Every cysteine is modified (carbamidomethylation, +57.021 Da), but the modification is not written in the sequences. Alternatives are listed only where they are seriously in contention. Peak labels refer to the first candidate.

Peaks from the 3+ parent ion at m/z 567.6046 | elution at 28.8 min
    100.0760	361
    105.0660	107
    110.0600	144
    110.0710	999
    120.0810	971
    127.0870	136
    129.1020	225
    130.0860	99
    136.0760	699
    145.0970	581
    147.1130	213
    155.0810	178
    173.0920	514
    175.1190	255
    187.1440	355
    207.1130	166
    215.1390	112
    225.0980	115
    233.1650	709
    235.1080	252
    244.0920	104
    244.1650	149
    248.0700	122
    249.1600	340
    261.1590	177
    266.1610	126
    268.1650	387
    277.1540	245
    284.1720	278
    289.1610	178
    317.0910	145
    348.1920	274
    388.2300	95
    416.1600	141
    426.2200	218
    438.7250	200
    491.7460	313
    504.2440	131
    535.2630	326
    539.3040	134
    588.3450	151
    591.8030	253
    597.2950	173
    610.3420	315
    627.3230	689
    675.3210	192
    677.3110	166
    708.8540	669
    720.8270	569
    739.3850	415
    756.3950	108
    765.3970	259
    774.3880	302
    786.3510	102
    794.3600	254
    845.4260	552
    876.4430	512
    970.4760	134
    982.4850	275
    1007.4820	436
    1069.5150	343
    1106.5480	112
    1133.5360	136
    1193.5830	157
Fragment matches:
imm H	110.0710
imm F	120.0810
y1+	175.1190
a2+	233.1650
b2+	261.1590
y2+	289.1610
b3+	348.1920
y3+	426.2200
y7++	438.7250
y8++	504.2440
y4+	539.3040
y10++	597.2950
y5+	610.3420
y11++	677.3110
y12++	720.8270
y6+	739.3850
y13++	794.3600
y7+	876.4430
y8+	1007.4820
y9+	1106.5480
y10+	1193.5830
Possible sequences:
* IFSCSVMHEALHNR (very high)
Modifications: only the fixed ones
Molecular formula: C72H113N23O21S2
Explained intensity: 40%
Source protein: Immunoglobulin heavy constant gamma 3 (IGHG3, P01860)
Residues: 352-365
Species: Homo sapiens
Specificity: one end was not made by the enzyme
Order not fixed by the main ion series: none

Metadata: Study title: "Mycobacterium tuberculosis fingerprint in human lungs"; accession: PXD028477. Organisms in this study: Homo sapiens and Mycobacterium tuberculosis H37Rv. Recorded for this sample: material: exhaled breath condensate; extract: total protein, trypsin digest. The protease used was trypsin. MS/MS acquired on Q Exactive HF-X.